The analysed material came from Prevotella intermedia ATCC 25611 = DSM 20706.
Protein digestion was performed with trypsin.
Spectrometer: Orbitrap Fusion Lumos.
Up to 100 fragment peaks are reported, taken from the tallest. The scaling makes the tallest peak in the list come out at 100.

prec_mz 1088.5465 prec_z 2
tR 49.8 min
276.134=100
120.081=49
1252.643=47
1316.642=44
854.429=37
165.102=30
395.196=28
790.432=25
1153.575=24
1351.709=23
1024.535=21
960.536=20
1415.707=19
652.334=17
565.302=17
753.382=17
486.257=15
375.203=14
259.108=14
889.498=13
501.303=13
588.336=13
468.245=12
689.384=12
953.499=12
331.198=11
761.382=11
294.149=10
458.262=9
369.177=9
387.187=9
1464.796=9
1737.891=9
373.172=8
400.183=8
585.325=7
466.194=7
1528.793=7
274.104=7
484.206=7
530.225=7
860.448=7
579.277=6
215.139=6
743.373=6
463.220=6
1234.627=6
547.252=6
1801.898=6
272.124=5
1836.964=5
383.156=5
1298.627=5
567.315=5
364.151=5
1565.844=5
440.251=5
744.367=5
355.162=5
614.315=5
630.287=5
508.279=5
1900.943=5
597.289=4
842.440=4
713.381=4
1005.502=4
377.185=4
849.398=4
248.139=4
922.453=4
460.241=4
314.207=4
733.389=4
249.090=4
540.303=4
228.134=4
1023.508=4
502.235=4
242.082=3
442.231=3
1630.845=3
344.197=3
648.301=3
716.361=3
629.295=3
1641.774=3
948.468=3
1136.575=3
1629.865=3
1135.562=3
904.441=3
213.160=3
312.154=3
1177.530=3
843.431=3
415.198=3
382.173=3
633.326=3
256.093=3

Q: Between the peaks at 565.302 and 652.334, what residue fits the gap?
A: Gap of 87.032 observed, consistent with residue mass 87.032 for serine (S).

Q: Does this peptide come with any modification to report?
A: Yes, list oxidation on M19.

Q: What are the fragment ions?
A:
294.149: y(2)
395.196: y(3)
508.279: y(4)
565.302: y(5)
652.334: y(6)
753.382: y(7)
854.429: y(8)
953.499: y(9)
1024.535: y(10)
1153.575: y(11)
1316.642: y(12)
1415.707: y(13)
1528.793: y(14)
1801.898: y(17)
1900.943: y(18)
276.134: b(2)
375.203: b(3)
547.252: b(5)
648.301: b(6)
761.382: b(7)
860.448: b(8)
1023.508: b(9)
331.198: y(3)-CH4SO
377.185: y(3)-H2O
501.303: y(5)-CH4SO
588.336: y(6)-CH4SO
689.384: y(7)-CH4SO
790.432: y(8)-CH4SO
889.498: y(9)-CH4SO
960.536: y(10)-CH4SO
1135.562: y(11)-H2O
1252.643: y(12)-CH4SO
1298.627: y(12)-H2O
1351.709: y(13)-CH4SO
1464.796: y(14)-CH4SO
1565.844: y(15)-CH4SO
1737.891: y(17)-CH4SO
1836.964: y(18)-CH4SO
259.108: b(2)-NH3
415.198: b(4)-NH3
530.225: b(5)-NH3
630.287: b(6)-H2O
743.373: b(7)-H2O
842.440: b(8)-H2O
843.431: b(8)-NH3
1005.502: b(9)-H2O
248.139: a(2)
733.389: a(7)
213.160: internal LV
215.139: internal TL
228.134: internal QV
249.090: internal TM(+15.99)
256.093: internal GDT-H2O
272.124: internal VGD
274.104: internal GDT
314.207: internal TLV
364.151: internal YEA
373.172: internal VGDT
387.187: internal GDTL
400.183: internal QVGD
463.220: internal VYEA
120.081: F immonium
1136.575: y(11)-H2O M+1

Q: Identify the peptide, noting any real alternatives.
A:
1. FQVGDTLVYEAVTTSGITM(+15.99)K, very high

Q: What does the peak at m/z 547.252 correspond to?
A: What appears at m/z 547.252 is b(5), namely the first 5 residues (FQVGD), charge 1+.

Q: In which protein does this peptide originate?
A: Uncharacterized protein (CTI18_01610, A0A2G8I9F4), residues 32 to 51 (other genes whose proteins hold it: 1).

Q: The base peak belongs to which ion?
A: m/z 276.134 corresponds to b(2), i.e. the first 2 residues (FQ), charge 1+.